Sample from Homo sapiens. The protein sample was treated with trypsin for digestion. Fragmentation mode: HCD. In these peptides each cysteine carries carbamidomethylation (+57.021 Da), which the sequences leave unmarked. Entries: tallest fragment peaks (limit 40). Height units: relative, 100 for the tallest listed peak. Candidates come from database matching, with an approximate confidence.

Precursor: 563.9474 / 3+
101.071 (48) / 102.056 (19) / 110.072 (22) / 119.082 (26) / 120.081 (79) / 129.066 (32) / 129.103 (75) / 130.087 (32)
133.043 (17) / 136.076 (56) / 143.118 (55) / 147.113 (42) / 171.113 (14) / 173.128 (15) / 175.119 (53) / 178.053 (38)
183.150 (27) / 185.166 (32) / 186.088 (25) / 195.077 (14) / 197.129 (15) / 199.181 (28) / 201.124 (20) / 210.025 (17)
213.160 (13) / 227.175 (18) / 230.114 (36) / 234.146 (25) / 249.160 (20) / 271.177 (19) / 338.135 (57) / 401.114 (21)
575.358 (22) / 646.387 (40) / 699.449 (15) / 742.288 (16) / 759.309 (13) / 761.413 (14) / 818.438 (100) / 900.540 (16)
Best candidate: QECLNNIGDASSLIR (prob. 90%)
Chemical formula: C68H116N22O26S
Calculated mass: 1688.8152 Da
Error: +3.1 ppm
Bonds covered: 6 of 14
Protein: Transportin-2 (TNPO2, O14787)
Residues: 91-105
Protein's organism: Homo sapiens
Measured neutral mass: 1688.820 Da
Fragment annotation: 818.438 is y8; 175.119 is y1; 101.071 is a1; 646.387 is y6; 230.114 is a2; 575.358 is y5; 401.114 is b3-NH3; 271.177 is y2-NH3; 102.056 is immonium E; 133.043 is immonium C(cam); 742.288 is b6-NH3; 761.413 is y7; 759.309 is b6